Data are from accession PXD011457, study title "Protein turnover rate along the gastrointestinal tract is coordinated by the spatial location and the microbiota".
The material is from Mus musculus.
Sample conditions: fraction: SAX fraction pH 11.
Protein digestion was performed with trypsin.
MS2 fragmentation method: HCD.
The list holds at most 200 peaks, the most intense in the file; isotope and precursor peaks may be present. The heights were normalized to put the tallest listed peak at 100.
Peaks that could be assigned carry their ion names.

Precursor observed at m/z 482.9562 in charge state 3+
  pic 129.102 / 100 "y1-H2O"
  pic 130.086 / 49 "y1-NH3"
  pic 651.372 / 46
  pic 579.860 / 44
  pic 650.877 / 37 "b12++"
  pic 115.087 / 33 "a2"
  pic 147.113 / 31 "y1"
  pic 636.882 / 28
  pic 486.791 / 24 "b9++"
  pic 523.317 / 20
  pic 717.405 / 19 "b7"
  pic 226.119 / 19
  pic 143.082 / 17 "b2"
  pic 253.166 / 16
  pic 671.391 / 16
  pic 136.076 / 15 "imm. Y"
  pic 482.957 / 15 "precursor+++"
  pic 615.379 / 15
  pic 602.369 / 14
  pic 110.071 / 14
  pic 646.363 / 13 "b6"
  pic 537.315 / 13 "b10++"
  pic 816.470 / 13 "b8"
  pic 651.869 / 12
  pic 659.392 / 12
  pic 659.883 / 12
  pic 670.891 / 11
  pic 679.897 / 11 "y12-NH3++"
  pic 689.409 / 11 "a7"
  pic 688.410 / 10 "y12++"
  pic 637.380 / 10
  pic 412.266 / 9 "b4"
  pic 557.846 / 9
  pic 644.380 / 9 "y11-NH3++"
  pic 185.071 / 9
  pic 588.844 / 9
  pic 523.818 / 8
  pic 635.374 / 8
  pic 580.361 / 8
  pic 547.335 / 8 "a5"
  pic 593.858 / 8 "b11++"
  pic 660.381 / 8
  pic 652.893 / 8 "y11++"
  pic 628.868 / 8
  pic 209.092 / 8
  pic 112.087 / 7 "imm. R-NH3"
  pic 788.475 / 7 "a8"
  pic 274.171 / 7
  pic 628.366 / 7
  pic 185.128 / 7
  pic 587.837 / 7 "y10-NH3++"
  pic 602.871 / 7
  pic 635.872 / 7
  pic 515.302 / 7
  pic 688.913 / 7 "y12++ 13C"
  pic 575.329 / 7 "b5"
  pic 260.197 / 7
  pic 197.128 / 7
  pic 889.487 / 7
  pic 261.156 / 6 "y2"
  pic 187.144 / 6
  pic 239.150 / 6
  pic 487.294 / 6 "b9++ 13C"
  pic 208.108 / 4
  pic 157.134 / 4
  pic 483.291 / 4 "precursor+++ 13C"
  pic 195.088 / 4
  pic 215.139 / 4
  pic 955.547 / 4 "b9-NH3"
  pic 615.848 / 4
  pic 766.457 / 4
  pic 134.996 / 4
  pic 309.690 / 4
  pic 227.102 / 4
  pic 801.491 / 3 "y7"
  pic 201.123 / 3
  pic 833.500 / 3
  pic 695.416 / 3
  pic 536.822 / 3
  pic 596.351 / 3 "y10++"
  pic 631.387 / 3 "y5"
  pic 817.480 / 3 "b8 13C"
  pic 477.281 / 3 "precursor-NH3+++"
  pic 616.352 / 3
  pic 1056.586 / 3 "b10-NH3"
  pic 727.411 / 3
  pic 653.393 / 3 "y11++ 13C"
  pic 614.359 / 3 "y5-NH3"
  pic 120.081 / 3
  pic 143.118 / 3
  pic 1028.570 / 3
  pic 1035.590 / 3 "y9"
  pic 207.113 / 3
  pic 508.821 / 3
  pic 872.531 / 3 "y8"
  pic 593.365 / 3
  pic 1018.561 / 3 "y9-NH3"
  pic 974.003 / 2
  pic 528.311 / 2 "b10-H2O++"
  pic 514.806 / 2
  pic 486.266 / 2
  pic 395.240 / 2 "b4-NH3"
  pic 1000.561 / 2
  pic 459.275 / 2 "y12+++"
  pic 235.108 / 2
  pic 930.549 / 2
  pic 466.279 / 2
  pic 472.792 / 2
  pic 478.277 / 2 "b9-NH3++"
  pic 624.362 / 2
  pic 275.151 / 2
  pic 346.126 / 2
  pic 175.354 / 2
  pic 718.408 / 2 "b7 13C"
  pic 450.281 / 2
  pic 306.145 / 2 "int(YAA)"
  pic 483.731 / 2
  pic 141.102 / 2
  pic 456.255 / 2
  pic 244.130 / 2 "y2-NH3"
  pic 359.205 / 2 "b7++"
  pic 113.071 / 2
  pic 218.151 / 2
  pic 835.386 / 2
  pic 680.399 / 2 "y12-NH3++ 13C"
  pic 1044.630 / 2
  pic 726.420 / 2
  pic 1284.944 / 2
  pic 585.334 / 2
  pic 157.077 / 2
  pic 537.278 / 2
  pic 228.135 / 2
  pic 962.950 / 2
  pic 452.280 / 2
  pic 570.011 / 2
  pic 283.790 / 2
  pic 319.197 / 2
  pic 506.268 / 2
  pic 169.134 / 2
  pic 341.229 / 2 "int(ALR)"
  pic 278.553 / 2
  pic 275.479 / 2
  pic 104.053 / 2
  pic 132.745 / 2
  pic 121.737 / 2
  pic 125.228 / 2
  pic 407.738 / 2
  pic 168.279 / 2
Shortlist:
#1 AALRYAAVRTLNK (prob. 0.99)
Modified residues: none | Calculated monoisotopic mass: 1445.8467 Da | Mass error: +0.1 ppm | Bond coverage: 12 of 12 | Protein match: Coatomer subunit gamma-1 (Copg1, Q9QZE5) | Neutral mass: 1445.847 Da